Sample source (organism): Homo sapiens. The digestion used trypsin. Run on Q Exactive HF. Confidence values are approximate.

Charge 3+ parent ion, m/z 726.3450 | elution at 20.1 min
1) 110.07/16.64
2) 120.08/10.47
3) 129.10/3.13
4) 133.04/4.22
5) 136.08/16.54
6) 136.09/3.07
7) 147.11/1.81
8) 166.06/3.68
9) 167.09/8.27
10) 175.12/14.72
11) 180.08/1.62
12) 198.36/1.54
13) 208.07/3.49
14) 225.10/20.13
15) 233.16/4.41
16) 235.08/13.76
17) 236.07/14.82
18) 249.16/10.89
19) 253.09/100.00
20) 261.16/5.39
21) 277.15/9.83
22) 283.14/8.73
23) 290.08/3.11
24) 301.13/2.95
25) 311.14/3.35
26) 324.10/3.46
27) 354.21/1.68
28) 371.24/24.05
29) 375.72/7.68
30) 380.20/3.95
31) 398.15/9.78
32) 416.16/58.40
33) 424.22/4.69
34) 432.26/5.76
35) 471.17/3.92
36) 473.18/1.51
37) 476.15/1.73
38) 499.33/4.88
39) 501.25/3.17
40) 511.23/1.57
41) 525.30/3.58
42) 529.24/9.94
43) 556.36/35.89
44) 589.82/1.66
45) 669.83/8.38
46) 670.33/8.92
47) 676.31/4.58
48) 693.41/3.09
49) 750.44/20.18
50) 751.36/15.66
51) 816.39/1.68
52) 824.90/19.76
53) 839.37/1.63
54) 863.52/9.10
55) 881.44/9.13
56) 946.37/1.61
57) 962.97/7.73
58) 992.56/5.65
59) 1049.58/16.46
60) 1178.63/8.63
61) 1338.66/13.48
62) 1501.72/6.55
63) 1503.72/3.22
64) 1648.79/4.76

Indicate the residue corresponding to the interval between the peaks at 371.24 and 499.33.
Between the peaks lies a gap of 128.09, matching lysine (K), for which the residue mass is 128.09.

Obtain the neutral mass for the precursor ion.
First m/z − 1.00728, then × 3: 2176.013 Da.

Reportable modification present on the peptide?
Yes, record carbamidomethylation on C7 and carbamidomethylation on H12.

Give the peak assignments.
253.09 (b2), 416.16 (b3), 556.36 (y5), 371.24 (y3), 750.44 (y6), 225.10 (a2), 824.90 (y13^2+), 110.07 (imm(H)), 136.08 (imm(Y)), 1049.58 (y9), 751.36 (y12^2+), 175.12 (y1), 235.08 (b2-18), 1338.66 (y11), 249.16 (internal-YI-28), 120.08 (imm(F)), 529.24 (b4), 277.15 (internal-YI), 398.15 (b3-18), 881.44 (y14^2+), 863.52 (y7), 670.33 (y11^2+ isotope), 283.14 (internal-FY-28), 1178.63 (y10), 669.83 (y11^2+), 962.97 (y15^2+), 375.72 (y6^2+), 1501.72 (y12), 432.26 (y7^2+), 992.56 (y8), 261.16 (internal-IF), 499.33 (y4), 1648.79 (y13), 424.22 (internal-YIF), 676.31 (b5), 233.16 (internal-IF-28), 133.04 (imm(C(cam))), 380.20 (internal-H[Carbamidomethyl]GK), 471.17 (internal-FYC[Carbamidomethyl]), 525.30 (y9^2+), 324.10 (internal-YC[Carbamidomethyl]), 311.14 (internal-FY), 501.25 (a4), 290.08 (internal-C[Carbamidomethyl]E), 301.13 (internal-HY), 476.15 (internal-C[Carbamidomethyl]EGE), 816.39 (y13-17^2+), 354.21 (y3-17), 589.82 (y10^2+), 839.37 (b6), 511.23 (b4-18)

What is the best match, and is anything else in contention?
DHYIFYC[Carbamidomethyl]EGELH[Carbamidomethyl]GKPVR
ID confidence: 90%
Other contenders: none